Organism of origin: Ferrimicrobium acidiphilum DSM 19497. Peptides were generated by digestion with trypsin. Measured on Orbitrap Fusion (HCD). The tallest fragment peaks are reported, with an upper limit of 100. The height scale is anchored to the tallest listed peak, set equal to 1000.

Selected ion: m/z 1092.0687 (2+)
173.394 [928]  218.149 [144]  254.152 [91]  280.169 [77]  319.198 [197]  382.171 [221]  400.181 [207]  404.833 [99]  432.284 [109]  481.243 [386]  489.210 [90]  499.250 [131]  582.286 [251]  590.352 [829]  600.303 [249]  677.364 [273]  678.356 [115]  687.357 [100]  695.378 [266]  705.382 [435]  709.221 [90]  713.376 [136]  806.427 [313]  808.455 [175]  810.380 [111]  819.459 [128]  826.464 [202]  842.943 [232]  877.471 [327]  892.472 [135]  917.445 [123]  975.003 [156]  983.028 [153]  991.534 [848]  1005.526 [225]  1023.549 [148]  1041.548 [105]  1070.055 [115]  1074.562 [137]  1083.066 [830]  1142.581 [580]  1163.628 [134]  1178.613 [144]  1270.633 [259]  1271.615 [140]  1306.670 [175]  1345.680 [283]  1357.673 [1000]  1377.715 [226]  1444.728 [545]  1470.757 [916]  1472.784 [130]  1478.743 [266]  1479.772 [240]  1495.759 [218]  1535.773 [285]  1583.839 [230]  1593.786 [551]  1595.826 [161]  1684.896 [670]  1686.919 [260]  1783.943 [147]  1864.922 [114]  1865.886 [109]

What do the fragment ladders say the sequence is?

The uncharged mass of the precursor at m/z 1092.0687 (2+) is 2182.123 Da.

y-ion series, C-terminus onward, starting at 19.018 (water plus a proton):
y2 218.149: +199.131 = perhaps A + K (order unknown)
y3 319.198: +101.049 = T
y4 432.284: +113.086 = L/I
y6 590.352: +158.068 = perhaps A + S, or G + T (order unknown)
y7 705.382: +115.030 = possibly D
y8 806.427: +101.045 = T
y9 877.471: +71.044 = A
y10 1005.526: +128.055 = Q
y11 1142.581: +137.055 = H
y12 1270.633: +128.052 = Q
y13 1357.673: +87.040 = S
y14 1470.757: +113.084 = L/I
y15 1583.839: +113.082 = L/I
y16 1684.896: +101.057 = T
Difference between MH+ and the last y ion: 498.23 = unidentified residues

b series, N-terminal residue first, counted from a proton (1.007):
b(n) 400.181: +399.174 = unidentified residues
b(n) 499.250: +99.069 = V
b(n) 600.303: +101.053 = T
b(n) 713.376: +113.073 = L/I
b(n) 826.464: +113.088 = L/I
b(n) 1041.548: +215.084 = perhaps N + T, or Q + S (order unknown)
b(n) 1178.613: +137.065 = H
b(n) 1306.670: +128.057 = Q
b(n) 1377.715: +71.045 = A
b(n) 1478.743: +101.028 = T
b(n) 1593.786: +115.043 = possibly D
b(n) 1864.922: +271.136 = perhaps D + R (order unknown)
Difference between MH+ less water and the last b ion: 300.20 = unidentified residues

Putting the steps together: (399.174 Da)VTLLSQHQAT(115.043 Da)(158.068 Da)LT(199.131 Da). This is not a full sequence. Each L may be isoleucine.

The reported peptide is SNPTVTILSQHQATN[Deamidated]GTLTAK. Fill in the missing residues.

- SNPT: calculated 399.175, observed 399.174
- N[Deamidated]: calculated 115.027, observed 115.043
- GT: calculated 158.069, observed 158.068
- AK: calculated 199.132, observed 199.131
The peptide's calculated mass is 2182.123 Da.

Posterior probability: 99%
Peak annotations: 218.149: y2, 319.198: y3, 382.171: b4-18, 400.181: b4, 432.284: y4, 481.243: b5-18, 499.250: b5, 582.286: b6-18, 590.352: y6, 600.303: b6, 687.357: y7-18, 695.378: b7-18, 705.382: y7, 713.376: b7, 806.427: y8, 808.455: b8-18, 826.464: b8, 842.943: y16^2, 877.471: y9, 892.472: y17^2, 975.003: b19-17^2, 983.028: y19-17^2, 991.534: y19^2, 1005.526: y10, 1023.549: b10-18, 1041.548: b10, 1083.066: precursor-18^2, 1142.581: y11, 1178.613: b11, 1270.633: y12, 1306.670: b12, 1357.673: y13, 1377.715: b13, 1470.757: y14, 1478.743: b14, 1583.839: y15, 1593.786: b15, 1684.896: y16, 1783.943: y17, 1864.922: b18